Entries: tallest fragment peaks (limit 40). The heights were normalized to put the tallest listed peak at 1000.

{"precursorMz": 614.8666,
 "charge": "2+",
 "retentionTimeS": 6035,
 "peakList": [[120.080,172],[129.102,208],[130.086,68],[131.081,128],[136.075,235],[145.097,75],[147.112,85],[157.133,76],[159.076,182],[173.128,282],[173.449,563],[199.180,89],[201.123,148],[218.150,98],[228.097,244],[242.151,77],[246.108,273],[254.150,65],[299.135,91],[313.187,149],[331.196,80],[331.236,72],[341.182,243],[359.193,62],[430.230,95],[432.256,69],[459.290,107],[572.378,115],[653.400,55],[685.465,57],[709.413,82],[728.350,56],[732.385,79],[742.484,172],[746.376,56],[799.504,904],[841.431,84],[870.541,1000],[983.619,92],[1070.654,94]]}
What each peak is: 129.102 [y1-H2O], 130.086 [y1-NH3], 131.081 [a2], 147.112 [y1], 159.076 [b2], 201.123 [y2-NH3], 218.150 [y2], 228.097 [b3-H2O], 242.151 [int IQ], 246.108 [b3], 313.187 [int QIA], 331.196 [a4], 331.236 [y3], 341.182 [b4-H2O], 359.193 [b4], 430.230 [b5], 459.290 [y4], 572.378 [y5], 685.465 [y6], 742.484 [y7], 799.504 [y8], 870.541 [y9], 983.619 [y10], 1070.654 [y11]
Best candidate: SASIAGGLIQIAK
Assignment confidence: very high, 99%
Molecular formula: C54H97N15O17 | Explained intensity: 69% | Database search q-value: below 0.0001 | Stretches of unproven order: S1-A2

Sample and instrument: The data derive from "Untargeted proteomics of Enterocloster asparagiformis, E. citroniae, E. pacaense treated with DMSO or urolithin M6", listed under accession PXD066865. Recorded for this sample: material: cell lysate; treatment: vehicle (DMSO); time: 4 h. The digestion used trypsin. The instrument was Orbitrap Fusion.